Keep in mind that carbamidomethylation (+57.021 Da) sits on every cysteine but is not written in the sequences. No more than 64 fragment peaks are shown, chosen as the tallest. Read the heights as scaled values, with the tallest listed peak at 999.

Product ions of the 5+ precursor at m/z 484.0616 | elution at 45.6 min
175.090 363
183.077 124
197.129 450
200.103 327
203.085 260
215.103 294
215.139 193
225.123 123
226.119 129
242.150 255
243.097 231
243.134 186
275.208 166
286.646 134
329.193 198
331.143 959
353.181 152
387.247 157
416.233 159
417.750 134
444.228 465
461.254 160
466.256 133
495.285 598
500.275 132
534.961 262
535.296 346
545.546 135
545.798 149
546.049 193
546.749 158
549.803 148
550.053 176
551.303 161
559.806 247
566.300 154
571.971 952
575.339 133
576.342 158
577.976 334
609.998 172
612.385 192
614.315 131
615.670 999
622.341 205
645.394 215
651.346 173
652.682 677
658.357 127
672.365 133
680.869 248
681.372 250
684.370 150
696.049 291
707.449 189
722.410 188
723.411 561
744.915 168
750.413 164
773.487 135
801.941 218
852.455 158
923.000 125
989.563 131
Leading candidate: MAQLQLENKELESEKEQLKK, 0.99
Formula: C103H178N28O36S | Matched intensity: 52% | Bond coverage: 13 of 19
Explained peaks: y_2 +KK = 275.208, y_5 +EQL = 645.394, y_6 +K = 773.487, y_6^2 = 387.247, y_8 +SE = 989.563, y_8^2 = 495.285, y_9^2 +E = 559.806, y_11^2 +EL = 680.869, y_12^2 +K = 744.915, y_13^2 +N = 801.941, y_13^3 = 534.961, y_14^3 +E = 577.976, y_15^2 +L = 923.000, y_15^3 = 615.670, y_16^3 +Q = 658.357, y_17^3 +L = 696.049, b_2 +MA = 203.085, b_3 +Q = 331.143, b_4 +L = 444.228, a_2 = 175.090, a_4 = 416.233, AQ internal = 200.103, LE-CO internal = 215.139, LE-H2O internal = 225.123, QL internal = 242.150, LE internal = 243.134, KELE internal = 500.275, y_13^3 13C = 535.296, y_11^2 13C = 681.372

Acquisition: The sample was obtained from Homo sapiens. Experimental condition: strain: A549; material: cells; treatment: TNF-alpha; extract: FLAG-TNF receptor complex pull-down, in-gel digestion; method: SILAC labelling; fraction: 1. Proteolysis was carried out with trypsin. These are HCD spectra.